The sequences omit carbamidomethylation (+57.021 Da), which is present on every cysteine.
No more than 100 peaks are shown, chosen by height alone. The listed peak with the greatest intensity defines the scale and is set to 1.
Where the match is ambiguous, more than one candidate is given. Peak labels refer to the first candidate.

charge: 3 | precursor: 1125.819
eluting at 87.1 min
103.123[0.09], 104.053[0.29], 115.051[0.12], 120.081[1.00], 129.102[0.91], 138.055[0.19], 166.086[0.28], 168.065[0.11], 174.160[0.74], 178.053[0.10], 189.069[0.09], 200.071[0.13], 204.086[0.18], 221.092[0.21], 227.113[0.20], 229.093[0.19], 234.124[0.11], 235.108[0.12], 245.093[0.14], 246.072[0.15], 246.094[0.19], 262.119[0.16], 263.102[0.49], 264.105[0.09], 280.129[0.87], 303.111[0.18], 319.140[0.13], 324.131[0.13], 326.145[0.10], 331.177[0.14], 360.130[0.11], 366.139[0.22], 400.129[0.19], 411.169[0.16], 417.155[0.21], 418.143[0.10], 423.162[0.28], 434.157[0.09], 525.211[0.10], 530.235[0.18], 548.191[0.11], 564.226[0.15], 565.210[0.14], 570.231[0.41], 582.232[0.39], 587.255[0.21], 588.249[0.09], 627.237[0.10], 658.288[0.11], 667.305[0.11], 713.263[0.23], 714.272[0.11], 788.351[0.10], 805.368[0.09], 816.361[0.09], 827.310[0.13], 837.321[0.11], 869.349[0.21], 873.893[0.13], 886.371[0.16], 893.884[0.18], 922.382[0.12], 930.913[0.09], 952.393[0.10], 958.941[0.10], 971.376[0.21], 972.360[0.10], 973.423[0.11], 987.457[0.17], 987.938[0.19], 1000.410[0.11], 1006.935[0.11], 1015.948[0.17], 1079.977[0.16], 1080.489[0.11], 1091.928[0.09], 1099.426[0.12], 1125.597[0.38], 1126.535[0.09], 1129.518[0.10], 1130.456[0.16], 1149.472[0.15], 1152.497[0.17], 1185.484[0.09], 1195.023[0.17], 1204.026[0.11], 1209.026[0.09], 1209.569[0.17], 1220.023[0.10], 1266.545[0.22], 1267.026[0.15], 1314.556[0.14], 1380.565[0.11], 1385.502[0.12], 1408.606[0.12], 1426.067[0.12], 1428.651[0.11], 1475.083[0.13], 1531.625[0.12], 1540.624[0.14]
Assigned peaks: 166.086 = y1 | 280.129 = y2 | 411.169 = y3 | 525.211 = y5 | 582.232 = y6 | 115.051 = b2 | 229.093 = b3 | 326.145 = b4 | 587.255 = b7 | 886.371 = b10 | 1000.410 = b12 | 930.913 = b22^2 | 987.457 = b23^2 | 1015.948 = b24^2 | 262.119 = y2-18 | 263.102 = y2-17 | 565.210 = y6-17 | 366.139 = b5-17 | 423.162 = b6-17 | 570.231 = b7-17 | 869.349 = b10-17 | 1130.456 = b13-17 | 893.884 = b21-17^2 | 922.382 = b22-17^2 | 1314.556 = b30-17^2 | 303.111 = internal GMN | 319.140 = internal FGN | 360.130 = internal GGMN | 530.235 = internal PGGFGN | 104.053 = imm(M) | 120.081 = imm(F) | 264.105 = y2-17 isotope
Putative peptide: GGNPGGFGNQGGFGNSRGGGAGLGNNQGSNM(ox)GGGMNF isolated at M+2
Chance of being right: 0.75

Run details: The sample comes from Homo sapiens. Experimental condition: material: prefrontal cortex, sarkosyl-insoluble filament extract; clinical group: FTLD-TDP type C; extract: sarkosyl-insoluble, chymotrypsin digest; fraction: 1. The protease here was chymotrypsin. Spectra from Q Exactive Plus, fragmentation method HCD.